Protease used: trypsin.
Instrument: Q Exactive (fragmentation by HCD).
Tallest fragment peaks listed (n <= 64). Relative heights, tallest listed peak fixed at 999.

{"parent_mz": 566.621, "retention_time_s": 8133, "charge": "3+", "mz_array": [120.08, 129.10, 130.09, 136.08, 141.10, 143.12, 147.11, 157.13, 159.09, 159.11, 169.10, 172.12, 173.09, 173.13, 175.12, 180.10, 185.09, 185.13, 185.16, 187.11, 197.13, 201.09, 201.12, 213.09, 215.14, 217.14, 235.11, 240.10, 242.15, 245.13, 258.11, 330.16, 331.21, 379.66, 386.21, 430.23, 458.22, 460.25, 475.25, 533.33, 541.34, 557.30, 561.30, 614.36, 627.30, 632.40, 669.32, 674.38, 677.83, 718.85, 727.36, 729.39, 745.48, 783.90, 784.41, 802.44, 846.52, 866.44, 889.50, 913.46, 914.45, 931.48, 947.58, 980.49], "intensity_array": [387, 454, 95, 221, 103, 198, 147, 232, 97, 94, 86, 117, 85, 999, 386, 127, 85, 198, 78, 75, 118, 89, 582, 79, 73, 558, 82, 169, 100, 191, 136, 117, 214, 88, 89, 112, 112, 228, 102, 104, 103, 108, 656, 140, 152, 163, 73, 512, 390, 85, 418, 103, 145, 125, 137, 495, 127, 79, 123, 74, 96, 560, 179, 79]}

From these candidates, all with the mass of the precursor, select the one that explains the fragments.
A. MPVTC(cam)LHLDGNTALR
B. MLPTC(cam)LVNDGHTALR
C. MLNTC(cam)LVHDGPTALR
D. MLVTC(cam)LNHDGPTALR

It's D: MLVTC(cam)LNHDGPTALR.

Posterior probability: 0.99
Assigned peaks:
217.14 a2
727.36 y13++
677.83 y12++
175.12 y1
245.13 b2
627.30 y11++
614.36 y6
784.41 y14++ isotope
783.90 y14++
729.39 y7
718.85 y13-NH3++
980.49 y9
866.44 y8
669.32 y12-NH3++